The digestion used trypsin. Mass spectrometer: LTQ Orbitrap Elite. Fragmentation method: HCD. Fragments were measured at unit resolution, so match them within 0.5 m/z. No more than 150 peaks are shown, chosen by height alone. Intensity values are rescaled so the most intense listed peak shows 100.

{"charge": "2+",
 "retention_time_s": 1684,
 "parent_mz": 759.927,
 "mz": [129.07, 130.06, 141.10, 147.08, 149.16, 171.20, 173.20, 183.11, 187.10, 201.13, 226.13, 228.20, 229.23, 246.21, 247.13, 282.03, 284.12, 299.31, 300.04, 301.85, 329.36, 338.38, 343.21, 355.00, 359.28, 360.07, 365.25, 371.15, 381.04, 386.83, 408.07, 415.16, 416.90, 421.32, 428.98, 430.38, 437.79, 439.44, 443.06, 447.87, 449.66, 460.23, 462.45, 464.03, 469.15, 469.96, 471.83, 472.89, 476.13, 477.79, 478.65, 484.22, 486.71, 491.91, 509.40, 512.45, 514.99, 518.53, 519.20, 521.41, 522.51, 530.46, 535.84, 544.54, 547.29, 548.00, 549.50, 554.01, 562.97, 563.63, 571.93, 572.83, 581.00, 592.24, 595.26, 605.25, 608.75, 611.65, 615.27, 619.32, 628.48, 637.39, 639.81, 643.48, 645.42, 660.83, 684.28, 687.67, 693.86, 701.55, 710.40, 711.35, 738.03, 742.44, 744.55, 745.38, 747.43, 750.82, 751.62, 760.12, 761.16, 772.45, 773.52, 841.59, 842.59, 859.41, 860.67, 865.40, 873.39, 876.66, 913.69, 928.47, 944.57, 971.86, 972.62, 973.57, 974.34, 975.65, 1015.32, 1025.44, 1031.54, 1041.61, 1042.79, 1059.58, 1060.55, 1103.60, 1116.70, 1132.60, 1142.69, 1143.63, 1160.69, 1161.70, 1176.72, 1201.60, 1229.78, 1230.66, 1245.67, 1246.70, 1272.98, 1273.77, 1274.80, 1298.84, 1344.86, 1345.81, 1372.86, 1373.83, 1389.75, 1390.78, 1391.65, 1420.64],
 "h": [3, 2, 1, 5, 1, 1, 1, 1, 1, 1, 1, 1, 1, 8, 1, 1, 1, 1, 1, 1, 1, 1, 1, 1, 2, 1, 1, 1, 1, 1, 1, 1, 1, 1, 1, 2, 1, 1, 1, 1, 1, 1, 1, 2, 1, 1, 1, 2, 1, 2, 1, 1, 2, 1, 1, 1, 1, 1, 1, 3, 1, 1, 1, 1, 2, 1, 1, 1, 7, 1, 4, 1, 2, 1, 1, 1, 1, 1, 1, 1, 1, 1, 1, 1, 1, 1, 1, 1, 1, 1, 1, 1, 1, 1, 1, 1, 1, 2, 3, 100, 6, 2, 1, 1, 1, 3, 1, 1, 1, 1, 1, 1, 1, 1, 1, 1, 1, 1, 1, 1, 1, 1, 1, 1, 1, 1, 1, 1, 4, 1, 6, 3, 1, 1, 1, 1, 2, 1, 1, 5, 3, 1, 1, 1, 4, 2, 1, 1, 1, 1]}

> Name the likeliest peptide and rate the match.
VSRNSVESISTIVK (confidence 99%)

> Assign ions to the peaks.
129.07 y1-H2O, 147.08 y1, 187.10 b2, 228.20 y2-H2O, 246.21 y2, 343.21 b3, 359.28 y3, 386.83 b7 2+, 460.23 y4, 547.29 y5, 581.00 b11 2+, 637.39 b12 2+, 643.48 b6, 747.43 y7, 750.82 p-H2O 2+, 772.45 b7, 773.52 b7 13C, 841.59 b8-H2O, 859.41 b8, 876.66 y8, 944.57 a9, 972.62 b9, 973.57 b9 13C, 975.65 y9, 1041.61 b10-H2O, 1059.58 b10, 1060.55 b10 13C, 1142.69 b11-H2O, 1160.69 b11, 1161.70 b11 13C, 1176.72 y11, 1273.77 b12, 1274.80 b12 13C, 1372.86 b13, 1373.83 b13 13C

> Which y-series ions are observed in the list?
y1, y2, y3, y4, y5, y7, y8, y9 and y11.

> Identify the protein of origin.
cellulase (Ccel_0428, B8I5Z4, Ruminiclostridium cellulolyticum), residues 882 to 895.

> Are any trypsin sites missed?
1; cleavage was missed after R3.

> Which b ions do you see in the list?
b2, b3, b6, b7, b8, b9, b10, b11, b12 and b13.